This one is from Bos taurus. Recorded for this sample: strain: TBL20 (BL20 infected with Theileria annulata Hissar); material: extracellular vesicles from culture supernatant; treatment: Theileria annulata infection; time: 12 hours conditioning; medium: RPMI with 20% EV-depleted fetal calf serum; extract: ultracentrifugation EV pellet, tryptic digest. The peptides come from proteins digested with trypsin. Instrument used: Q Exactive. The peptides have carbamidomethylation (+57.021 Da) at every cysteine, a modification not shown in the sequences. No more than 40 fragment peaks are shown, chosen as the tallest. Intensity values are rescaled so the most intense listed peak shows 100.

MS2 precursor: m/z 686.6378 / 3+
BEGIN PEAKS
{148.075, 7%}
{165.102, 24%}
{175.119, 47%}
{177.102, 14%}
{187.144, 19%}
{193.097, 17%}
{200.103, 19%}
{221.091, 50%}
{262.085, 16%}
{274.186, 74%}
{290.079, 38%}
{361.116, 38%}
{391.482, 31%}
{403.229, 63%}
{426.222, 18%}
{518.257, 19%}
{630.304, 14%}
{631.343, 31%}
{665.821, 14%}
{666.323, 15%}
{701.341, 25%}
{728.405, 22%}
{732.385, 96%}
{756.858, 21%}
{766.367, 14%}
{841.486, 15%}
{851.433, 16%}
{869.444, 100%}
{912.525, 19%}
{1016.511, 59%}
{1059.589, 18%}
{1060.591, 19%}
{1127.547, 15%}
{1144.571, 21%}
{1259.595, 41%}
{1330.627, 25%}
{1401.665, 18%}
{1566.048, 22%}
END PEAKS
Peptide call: YGFCEAADQFHTLDEVR (prob. 99%)
Mods: only the fixed ones; Molecular formula: C90H128N24O30S; Calculated mass: 2056.8949 Da; Error: -1.6 ppm; Explained intensity: 79%; Cleavages seen: 13 of 16; Protein's organism: Bos taurus; Precursor neutral mass: 2056.892 Da; Order taken from the database: Y1-G2, F3-E5
Identified fragments: 175.119: y1 | 193.097: a2 | 221.091: b2 | 262.085: CE-CO internal | 274.186: y2 | 290.079: CE internal | 361.116: CEA internal | 403.229: y3 | 426.222: y7-H2O²⁺ | 518.257: y4 | 630.304: y10²⁺ | 631.343: y5 | 665.821: y11²⁺ | 666.323: y11²⁺ M+1 | 701.341: y12²⁺ | 732.385: y6 | 756.858: y13-H2O²⁺ | 851.433: y7-H2O | 869.444: y7 | 1016.511: y8 | 1127.547: y9-NH3 | 1144.571: y9 | 1259.595: y10 | 1330.627: y11 | 1401.665: y12